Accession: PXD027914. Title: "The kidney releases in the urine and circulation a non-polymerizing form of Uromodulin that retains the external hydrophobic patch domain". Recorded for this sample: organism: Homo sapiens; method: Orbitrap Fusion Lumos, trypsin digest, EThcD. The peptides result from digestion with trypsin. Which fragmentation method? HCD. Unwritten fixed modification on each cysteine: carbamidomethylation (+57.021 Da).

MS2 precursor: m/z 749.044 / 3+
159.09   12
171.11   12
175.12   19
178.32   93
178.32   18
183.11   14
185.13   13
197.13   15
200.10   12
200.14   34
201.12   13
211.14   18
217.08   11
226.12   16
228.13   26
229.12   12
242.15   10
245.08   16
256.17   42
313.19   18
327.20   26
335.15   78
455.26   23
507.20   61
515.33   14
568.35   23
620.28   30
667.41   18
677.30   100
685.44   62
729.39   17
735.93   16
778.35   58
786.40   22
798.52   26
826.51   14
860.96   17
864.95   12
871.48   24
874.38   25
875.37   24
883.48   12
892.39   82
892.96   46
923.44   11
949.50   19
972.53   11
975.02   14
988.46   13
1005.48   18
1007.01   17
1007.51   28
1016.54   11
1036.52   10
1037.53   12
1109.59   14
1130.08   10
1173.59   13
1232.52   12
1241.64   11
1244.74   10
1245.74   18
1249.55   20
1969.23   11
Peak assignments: 175.12: y1; 335.15: y2; 507.20: y4; 620.28: y5; 677.30: y6; 778.35: y7; 892.39: y8; 1005.48: y9; 1249.55: y11; 256.17: b3; 327.20: b4; 455.26: b5; 568.35: b6; 667.41: b7; 883.48: b9; 217.08: y3-NH3^2; 874.38: y8-H2O; 875.37: y8-NH3; 988.46: y9-NH3; 1232.52: y11-NH3; 171.11: internal GL; 185.13: internal AL; 200.10: internal AQ; 200.14: internal LN-CO; 201.12: internal LD-CO; 228.13: internal LN; 229.12: internal LD; 242.15: internal QI; 245.08: internal DE; 313.19: internal LAQ
Top candidate: AALAQIVDTLDELNTGLGDCR
ID confidence: 0.99
Modifications: only the fixed ones | Elemental formula: C93H157N27O35S | Monoisotopic mass: 2244.1056 Da | Intensity explained: 56% | Bond coverage: 15 of 20 | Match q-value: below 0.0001 | Neutral mass: 2244.110 Da | Order not shown by the fragments: A1-L3, D8-T9, D11-E12, G18-D19